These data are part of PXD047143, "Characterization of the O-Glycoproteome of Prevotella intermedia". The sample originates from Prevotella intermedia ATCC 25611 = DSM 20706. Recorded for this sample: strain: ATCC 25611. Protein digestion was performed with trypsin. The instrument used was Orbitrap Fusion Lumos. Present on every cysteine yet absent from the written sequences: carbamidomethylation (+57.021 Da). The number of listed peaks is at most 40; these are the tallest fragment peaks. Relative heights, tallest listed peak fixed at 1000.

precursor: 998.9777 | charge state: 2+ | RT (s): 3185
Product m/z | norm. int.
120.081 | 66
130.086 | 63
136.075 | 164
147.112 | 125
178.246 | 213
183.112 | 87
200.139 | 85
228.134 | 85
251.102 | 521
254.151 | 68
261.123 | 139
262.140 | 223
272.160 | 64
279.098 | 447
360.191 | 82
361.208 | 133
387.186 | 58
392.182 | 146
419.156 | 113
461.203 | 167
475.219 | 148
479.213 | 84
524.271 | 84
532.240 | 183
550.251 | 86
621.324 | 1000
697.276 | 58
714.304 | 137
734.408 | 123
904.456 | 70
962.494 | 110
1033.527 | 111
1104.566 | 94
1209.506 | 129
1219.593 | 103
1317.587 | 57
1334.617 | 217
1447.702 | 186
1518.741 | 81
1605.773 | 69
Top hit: DYLSAIDDAANNLPYVDK - 0.99
Molecular formula: C88H133N21O32
Theoretical neutral mass: 1995.9426 Da
Bond coverage: 15 of 17
Residues the ladder does not order: D1-Y2
Assignments:
mz,ion
621.324,y5
251.102,a2
279.098,b2
262.140,y2
1334.617,y12
1447.702,y13
532.240,b5-18
461.203,b4-18
136.075,imm. Y
475.219,internal-PYVD
392.182,b3
261.123,internal-PY
361.208,y3
147.112,y1
734.408,y6
1033.527,y9
962.494,y8
1219.593,y11
1104.566,y10
550.251,b5
228.134,internal-NL
200.139,internal-NL-28
479.213,b4
524.271,y4
360.191,internal-PYV
1518.741,y14
1605.773,y15
254.151,internal-LSA-18
272.160,internal-LSA
130.086,y1-17
387.186,internal-SAID
1317.587,y12-17